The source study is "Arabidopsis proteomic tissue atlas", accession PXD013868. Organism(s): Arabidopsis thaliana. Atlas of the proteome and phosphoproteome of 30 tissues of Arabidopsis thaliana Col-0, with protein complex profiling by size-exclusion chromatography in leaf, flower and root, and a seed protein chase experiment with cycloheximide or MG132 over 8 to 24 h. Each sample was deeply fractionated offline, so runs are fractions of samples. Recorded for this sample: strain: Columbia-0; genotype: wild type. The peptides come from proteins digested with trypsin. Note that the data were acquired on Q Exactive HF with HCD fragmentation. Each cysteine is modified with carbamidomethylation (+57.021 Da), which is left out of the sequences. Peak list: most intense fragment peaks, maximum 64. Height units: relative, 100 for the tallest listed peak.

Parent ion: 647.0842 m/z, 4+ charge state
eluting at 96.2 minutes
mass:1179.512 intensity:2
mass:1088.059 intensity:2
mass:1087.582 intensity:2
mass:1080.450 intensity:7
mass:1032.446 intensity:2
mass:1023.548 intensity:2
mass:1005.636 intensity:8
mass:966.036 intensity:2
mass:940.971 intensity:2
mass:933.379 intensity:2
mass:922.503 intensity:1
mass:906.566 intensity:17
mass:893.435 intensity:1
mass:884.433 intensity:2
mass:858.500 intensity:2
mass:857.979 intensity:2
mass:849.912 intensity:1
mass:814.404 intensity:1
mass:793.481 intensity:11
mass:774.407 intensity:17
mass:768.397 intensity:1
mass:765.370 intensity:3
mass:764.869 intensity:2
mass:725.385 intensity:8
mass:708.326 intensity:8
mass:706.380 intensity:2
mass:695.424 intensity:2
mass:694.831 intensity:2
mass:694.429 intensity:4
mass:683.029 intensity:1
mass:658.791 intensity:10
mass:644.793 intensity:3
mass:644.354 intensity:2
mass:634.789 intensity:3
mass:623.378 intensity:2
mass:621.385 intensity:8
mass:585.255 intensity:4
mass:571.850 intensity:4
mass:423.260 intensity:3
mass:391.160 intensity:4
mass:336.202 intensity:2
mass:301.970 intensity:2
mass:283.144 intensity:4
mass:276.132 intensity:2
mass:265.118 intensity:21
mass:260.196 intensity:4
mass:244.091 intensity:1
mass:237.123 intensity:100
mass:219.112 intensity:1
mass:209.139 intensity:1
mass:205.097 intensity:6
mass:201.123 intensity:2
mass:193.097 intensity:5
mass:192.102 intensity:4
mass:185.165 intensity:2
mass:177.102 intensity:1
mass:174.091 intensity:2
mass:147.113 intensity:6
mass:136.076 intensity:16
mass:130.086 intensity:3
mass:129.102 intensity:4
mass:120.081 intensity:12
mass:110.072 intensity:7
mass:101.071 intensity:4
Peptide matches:
1) TYFGADSEEKTDVHVIVASLYLK 99%
Modified residues: none
Formula: C118H181N27O38
Calculated mass: 2584.3061 Da
Precursor mass error: +0.6 ppm
Explained intensity: 75%
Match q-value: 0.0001
Order not fixed by the main ion series: T1-Y2, E8-D12, V17-A18, S19-L20
Labelled peaks:
ion	m/z
y1	147.11
y2	260.20
y3	423.26
y5	623.38
y7	793.48
y8	906.57
y9	1005.64
y10++	571.85
y11++	621.39
y16++	922.50
y17++	966.04
y17+++	644.35
y18++	1023.55
y19+++	706.38
y20++	1087.58
y20+++	725.39
y21+++	774.41
b2	265.12
y1-H2O	129.10
y1-NH3	130.09
a2	237.12
internal-FG-CO	177.10
internal-SL	201.12
internal-FG	205.10
internal-GAD	244.09
internal-FGA	276.13
internal-VHV	336.20
internal-FGAD	391.16
Imm-H	110.07
Imm-F	120.08
Imm-Y	136.08